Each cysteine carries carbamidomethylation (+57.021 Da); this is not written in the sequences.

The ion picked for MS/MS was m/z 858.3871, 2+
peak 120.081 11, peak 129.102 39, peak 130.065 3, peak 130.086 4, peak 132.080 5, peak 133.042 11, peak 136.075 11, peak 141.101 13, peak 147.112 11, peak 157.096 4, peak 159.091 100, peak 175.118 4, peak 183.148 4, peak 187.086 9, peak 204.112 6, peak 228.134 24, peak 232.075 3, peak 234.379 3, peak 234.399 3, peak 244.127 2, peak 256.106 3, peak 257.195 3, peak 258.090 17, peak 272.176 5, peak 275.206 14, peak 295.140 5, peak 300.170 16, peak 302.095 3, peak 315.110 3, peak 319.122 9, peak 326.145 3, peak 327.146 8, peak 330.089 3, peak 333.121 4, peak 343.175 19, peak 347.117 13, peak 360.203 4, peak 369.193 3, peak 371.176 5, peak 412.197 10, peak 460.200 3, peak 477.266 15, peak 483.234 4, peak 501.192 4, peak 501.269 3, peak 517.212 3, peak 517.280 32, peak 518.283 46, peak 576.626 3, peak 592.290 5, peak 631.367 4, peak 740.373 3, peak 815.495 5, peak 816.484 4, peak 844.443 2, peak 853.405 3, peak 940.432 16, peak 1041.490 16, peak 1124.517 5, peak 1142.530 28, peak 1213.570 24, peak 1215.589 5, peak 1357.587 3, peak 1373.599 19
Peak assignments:
  147.112 y1+ +K
  275.206 y2+ +K
  477.266 y4+ +SD
  592.290 y5+ +D
  853.405 y7+ +NF
  940.432 y8+ +S
  1041.490 y9+ +T
  1142.530 y10+ +T
  1213.570 y11+ +A
  1373.599 y12+ +C
  157.096 b1+ +[+43.0058]-L
  343.175 b2+ +W
  130.086 y1-NH3+
  257.195 y2-H2O+
  1124.517 y10-H2O+
  129.102 a1+
  232.075 CA internal
  244.127 DK internal
  315.110 CAT-H2O internal
  319.122 WC-CO internal
  333.121 CAT internal
  347.117 WC internal
  120.081 imm F
  133.042 imm C(cam)
  159.091 imm W
Ranked matches:
#1 [+43.0058]-LWCATTSNFDSDKK	almost certain
Modified residues: carbamylation on the N-terminus; Theoretical neutral mass: 1714.7621 Da; Mass error: -1.4 ppm; Intensity explained: 56%; Bond coverage: 11 of 13; Protein: Matrix metalloproteinase-9 (MMP9, P14780); Position in protein: 371-384; Order not fixed by the main ion series: N8-F9, S11-D12

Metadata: Species of origin: Homo sapiens. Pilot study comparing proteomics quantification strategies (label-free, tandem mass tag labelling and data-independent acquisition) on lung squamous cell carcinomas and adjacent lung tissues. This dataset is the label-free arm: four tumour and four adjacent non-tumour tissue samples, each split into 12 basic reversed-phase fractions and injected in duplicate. Conditions of this sample: material: lung tissue; clinical group: adjacent non-tumor lung; method: label-free LC-MS/MS, Q Exactive, basic reversed-phase fractionation; fraction: bRPLC fraction 08. Protease used: trypsin. Spectra were acquired by HCD fragmentation.